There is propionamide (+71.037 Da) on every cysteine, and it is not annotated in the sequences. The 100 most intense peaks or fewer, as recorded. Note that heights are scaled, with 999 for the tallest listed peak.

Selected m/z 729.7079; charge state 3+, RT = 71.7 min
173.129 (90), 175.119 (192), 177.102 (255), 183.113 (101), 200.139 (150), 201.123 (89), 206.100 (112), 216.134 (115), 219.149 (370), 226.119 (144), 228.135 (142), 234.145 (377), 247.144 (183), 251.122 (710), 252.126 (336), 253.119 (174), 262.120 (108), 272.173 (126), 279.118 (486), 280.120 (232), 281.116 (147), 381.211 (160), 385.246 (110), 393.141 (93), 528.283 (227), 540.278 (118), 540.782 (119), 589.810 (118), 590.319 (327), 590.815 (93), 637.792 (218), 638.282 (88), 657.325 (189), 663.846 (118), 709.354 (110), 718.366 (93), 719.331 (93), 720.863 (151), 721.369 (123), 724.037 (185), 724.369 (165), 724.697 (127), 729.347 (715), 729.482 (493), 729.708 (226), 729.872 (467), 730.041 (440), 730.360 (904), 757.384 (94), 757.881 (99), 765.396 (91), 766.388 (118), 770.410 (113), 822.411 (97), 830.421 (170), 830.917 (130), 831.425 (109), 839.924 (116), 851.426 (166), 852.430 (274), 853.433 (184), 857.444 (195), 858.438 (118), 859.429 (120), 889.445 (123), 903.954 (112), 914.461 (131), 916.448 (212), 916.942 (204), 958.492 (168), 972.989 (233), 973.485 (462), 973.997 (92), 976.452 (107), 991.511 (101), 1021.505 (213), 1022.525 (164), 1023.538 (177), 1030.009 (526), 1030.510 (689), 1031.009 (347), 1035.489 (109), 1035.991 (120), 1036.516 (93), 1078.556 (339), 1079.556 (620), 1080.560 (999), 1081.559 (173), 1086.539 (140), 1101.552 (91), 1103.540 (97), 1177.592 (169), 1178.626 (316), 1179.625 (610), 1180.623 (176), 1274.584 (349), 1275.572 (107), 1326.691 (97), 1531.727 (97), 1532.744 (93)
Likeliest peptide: KNITRPFEDQTSLEFFSK
Certainty: 0.99
Chemical formula: C99H151N25O31; Calculated monoisotopic mass: 2186.1008 Da; Bonds covered: 11 of 17; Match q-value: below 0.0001; Protein: Ribosome production factor 2 homolog (RPF2, Q9H7B2); Residues: 66-83; Protein's organism: Homo sapiens; Neutral mass: 2186.102 Da; Residues whose order the peaks leave open: T4-D9, S17-K18
Peak annotations:
m/z 1030.510: y17++ M+1
m/z 1030.009: y17++
m/z 973.485: y16++ M+1
m/z 730.041: precursor+++ M+1
m/z 234.145: y2+
m/z 1031.009: y17++ M+2
m/z 972.989: y16++
m/z 528.283: y4+
m/z 729.708: precursor+++
m/z 1021.505: y17-NH3++
m/z 916.448: y15++
m/z 916.942: y15++ M+1
m/z 857.444: y7+
m/z 657.325: y5+
m/z 724.037: precursor-NH3+++
m/z 830.421: b14++
m/z 958.492: y8+
m/z 724.369: precursor-NH3+++ M+1
m/z 381.211: y3+
m/z 226.119: b2-NH3+
m/z 1086.539: y9+
m/z 830.917: b14++ M+1
m/z 724.697: precursor-NH3+++ M+2
m/z 216.134: y2-H2O+
m/z 770.410: y6+
m/z 903.954: b15++
m/z 709.354: b12++
m/z 831.425: b14++ M+2
m/z 757.881: b13-NH3++ M+1
m/z 757.384: b13-NH3++

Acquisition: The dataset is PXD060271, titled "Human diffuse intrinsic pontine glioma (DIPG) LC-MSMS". The sample is from Homo sapiens. Digested with trypsin. Fragmentation: HCD; instrument: Q Exactive HF.